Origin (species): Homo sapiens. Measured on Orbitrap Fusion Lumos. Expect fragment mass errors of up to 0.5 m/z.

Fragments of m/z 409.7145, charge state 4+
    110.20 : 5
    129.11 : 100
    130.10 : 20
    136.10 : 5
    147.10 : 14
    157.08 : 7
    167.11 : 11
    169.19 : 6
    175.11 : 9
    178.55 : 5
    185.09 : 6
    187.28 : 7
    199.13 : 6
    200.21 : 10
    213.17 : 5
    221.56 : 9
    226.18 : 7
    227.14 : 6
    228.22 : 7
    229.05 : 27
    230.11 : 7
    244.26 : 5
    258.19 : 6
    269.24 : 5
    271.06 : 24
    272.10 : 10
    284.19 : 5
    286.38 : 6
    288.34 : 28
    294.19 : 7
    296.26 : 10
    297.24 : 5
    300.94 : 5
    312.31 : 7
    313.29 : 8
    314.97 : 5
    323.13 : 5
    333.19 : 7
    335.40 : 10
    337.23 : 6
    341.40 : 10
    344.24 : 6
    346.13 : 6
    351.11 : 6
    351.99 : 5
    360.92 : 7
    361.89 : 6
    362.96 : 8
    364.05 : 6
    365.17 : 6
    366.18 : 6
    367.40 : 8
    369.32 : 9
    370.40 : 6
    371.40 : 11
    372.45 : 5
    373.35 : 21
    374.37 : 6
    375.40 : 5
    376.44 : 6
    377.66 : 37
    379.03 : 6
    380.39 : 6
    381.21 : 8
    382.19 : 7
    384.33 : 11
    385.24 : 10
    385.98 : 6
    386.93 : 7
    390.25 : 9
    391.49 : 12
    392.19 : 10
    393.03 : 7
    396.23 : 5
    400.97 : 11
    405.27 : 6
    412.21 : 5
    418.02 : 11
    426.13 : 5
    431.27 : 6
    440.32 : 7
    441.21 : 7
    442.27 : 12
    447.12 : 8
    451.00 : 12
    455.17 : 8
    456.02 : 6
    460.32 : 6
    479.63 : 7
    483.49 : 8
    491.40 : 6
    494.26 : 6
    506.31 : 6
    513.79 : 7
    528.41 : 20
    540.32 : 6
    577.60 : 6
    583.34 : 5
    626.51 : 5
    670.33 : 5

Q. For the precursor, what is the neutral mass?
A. 1634.829 Da = 4 × (m/z − 1.00728).

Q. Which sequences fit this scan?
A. QVSEILPKAEVQS(ph)K
Posterior probability: 95%

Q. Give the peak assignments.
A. 147.10 is y1 +K | 442.27 is y3 +QS(ph) | 371.40 is y6^2+ +AEV | 228.22 is b2 +QV | 384.33 is b7^2+ | 129.11 is y1-H2O | 344.24 is y3-H3PO4 | 200.21 is a2

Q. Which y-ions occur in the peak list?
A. y1, y3 and y6.

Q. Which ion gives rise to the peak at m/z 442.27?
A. The identity of the m/z 442.27 peak is y3: the last 3 residues (QSK), charge 1+.

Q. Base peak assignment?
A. The peak at m/z 129.11 is the ion y1-H2O, which here means the last residue (K), charge 1+ after loss of water.